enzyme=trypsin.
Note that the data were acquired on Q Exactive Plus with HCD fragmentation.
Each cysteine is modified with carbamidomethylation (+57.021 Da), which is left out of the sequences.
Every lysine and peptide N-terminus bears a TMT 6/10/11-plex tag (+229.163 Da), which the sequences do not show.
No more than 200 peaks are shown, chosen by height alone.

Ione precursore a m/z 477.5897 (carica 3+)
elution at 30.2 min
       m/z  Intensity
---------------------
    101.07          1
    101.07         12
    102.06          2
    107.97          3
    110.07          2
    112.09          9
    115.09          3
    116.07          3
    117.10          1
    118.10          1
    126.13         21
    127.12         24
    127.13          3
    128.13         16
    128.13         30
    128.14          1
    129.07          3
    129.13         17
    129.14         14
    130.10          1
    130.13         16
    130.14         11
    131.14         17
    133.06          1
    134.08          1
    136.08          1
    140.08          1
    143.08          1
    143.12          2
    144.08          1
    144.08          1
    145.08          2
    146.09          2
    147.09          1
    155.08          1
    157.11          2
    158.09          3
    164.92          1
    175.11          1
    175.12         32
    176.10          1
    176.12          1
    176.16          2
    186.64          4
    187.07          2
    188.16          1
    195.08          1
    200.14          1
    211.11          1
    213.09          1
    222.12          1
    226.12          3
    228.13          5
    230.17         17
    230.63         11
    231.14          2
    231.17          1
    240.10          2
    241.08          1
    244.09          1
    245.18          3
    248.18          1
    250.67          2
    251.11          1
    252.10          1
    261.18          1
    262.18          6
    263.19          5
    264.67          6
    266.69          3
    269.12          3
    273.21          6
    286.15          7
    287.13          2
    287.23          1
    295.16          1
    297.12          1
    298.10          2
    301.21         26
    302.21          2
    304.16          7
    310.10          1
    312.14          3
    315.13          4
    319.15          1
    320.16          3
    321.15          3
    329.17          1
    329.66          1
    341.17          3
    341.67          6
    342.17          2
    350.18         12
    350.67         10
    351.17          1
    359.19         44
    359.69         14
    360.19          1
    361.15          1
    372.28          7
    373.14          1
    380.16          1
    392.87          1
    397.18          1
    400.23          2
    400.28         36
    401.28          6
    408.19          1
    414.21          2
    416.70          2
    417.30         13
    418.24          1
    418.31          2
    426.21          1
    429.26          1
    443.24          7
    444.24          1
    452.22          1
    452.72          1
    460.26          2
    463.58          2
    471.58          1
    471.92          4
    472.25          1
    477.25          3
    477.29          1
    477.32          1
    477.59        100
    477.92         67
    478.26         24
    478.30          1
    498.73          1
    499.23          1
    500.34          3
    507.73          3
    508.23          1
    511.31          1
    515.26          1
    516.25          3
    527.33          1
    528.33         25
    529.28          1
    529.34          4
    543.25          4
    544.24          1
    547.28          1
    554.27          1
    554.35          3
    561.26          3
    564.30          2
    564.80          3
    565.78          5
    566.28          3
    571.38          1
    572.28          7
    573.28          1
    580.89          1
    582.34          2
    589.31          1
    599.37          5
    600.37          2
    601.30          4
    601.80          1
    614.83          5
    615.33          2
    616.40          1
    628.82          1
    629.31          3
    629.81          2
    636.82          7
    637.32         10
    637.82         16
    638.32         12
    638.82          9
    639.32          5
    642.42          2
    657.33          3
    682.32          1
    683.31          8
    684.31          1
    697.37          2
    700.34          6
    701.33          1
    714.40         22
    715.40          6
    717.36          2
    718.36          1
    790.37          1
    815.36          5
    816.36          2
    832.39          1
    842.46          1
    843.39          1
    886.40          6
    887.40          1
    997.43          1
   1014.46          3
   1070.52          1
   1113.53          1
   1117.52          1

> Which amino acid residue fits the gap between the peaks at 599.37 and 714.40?
Peak-to-peak difference 115.03; matches aspartate (D), residue mass 115.03.

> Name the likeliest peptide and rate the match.
AVQADQERER - high

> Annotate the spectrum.
y1	175.12
y2	304.16
y3	460.26
y3²⁺	230.63
y4	589.31
y4²⁺	295.16
y5	717.36
y5²⁺	359.19
y6	832.39
y6²⁺	416.70
y7²⁺	452.22
y8²⁺	516.25
y9²⁺	565.78
b1	301.21
b2	400.28
b3	528.33
b4	599.37
b5	714.40
b6	842.46
b8²⁺	564.30
b9²⁺	628.82
y1-H2O	157.11
y1-NH3	158.09
y2-H2O	286.15
y2-NH3	287.13
y3-NH3	443.24
y3-NH3²⁺	222.12
y4-NH3	572.28
y5-NH3	700.34
y5-H2O²⁺	350.18
y5-NH3²⁺	350.67
y6-NH3	815.36
y6-NH3²⁺	408.19
y7-NH3	886.40
y8-NH3	1014.46
y8-NH3²⁺	507.73
y9-NH3	1113.53
b3-NH3	511.31
b4-NH3	582.34
b5-NH3	697.37
a1	273.21
a2	372.28
a3	500.34
a4	571.38
precursor-H2O³⁺	471.58
precursor-NH3³⁺	471.92
precursor³⁺	477.59
int(AD)	187.07
int(VQ-CO)	200.14
int(VQ)	228.13
int(DQ)	244.09
int(QAD)	315.13
int(DQE)	373.14
int(QER)	414.21
int(QERE)	543.25
immonium Q	101.07
immonium E	102.06
immonium R-NH3	112.09
whole tag	230.17
reporter ion	126.13
reporter ion	127.12
reporter ion	127.13
reporter ion	128.13
reporter ion	128.13
reporter ion	128.14
reporter ion	129.13
reporter ion	129.14
reporter ion	130.13
reporter ion	130.14
reporter ion	131.14
y1+i	176.12
y3²⁺+i	231.14
whole tag+i	231.17
b1+i	302.21
y5-NH3²⁺+i	351.17
y5²⁺+i	359.69
y5²⁺+2i	360.19
b2+i	401.28
y3-NH3+i	444.24
y7²⁺+i	452.72
precursor-NH3³⁺+i	472.25
precursor³⁺+i	477.92
precursor³⁺+2i	478.26
y8-NH3²⁺+i	508.23
b3+i	529.34
b8²⁺+i	564.80
y9²⁺+i	566.28
y4-NH3+i	573.28
b4+i	600.37
y5-NH3+i	701.33
b5+i	715.40
y5+i	718.36
y6-NH3+i	816.36
y7-NH3+i	887.40